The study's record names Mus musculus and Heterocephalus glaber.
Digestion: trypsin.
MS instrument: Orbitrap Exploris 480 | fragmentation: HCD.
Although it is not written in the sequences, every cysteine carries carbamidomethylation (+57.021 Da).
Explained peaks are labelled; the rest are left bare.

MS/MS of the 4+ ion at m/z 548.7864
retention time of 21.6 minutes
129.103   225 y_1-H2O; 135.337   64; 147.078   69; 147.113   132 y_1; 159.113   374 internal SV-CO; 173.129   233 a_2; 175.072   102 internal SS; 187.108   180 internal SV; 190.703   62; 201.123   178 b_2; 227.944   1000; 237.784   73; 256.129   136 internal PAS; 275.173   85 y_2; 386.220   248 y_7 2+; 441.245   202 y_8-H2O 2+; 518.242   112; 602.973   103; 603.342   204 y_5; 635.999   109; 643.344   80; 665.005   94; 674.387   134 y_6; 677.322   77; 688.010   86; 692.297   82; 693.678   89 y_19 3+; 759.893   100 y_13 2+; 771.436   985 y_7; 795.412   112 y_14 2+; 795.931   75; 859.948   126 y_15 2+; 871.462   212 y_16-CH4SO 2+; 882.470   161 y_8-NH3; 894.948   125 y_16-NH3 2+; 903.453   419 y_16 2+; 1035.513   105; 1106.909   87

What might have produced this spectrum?
ISSVSEAM[Oxidation]KESKQPASQLQK 0.99

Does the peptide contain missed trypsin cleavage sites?
Number missed: 2, directly after K9 and K12.